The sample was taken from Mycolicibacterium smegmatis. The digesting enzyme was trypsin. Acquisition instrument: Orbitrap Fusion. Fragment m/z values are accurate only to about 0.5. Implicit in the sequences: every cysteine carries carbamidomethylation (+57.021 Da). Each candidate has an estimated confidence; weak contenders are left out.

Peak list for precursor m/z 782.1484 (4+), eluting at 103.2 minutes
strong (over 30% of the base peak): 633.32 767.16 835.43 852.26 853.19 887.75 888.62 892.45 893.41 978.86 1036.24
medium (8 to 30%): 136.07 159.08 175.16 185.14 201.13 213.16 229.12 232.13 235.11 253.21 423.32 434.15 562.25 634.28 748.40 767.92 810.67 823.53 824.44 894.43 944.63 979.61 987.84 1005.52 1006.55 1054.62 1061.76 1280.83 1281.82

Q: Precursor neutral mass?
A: 3124.564 Da, where the mass equals 4 times (m/z − 1.00728).

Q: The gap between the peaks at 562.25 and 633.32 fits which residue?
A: The peaks are 71.07 apart, matching alanine (A) with residue mass 71.04.

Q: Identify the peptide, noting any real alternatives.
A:
- IRPSTIAAEDLLHDIGAISM[Oxidation]IGSDAQAMGR: 0.99

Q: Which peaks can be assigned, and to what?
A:
y1 175.16
y2 232.13
b2-NH3 253.21
y4 434.15
y5 562.25
y6 633.32
y6 iso1 634.28
y7 748.40
b14²⁺ 767.16
b15²⁺ 823.53
y8 835.43
b16²⁺ 852.26
b17²⁺ 887.75
y9 892.45
y9 iso1 893.41
b19²⁺ 987.84
y10 1005.52
y10 iso1 1006.55
y20²⁺ 1036.24
b10 1054.62
b12 1280.83
b12 iso1 1281.82

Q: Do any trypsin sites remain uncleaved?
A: None present.

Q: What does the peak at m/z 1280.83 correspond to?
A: mz=1280.83; ion=b12; description=the first 12 residues (IRPSTIAAEDLL), charge 1+

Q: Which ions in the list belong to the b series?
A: b10, b12, b14, b15, b16, b17 and b19.

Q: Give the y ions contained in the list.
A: y1, y2, y4, y5, y6, y7, y8, y9, y10 and y20.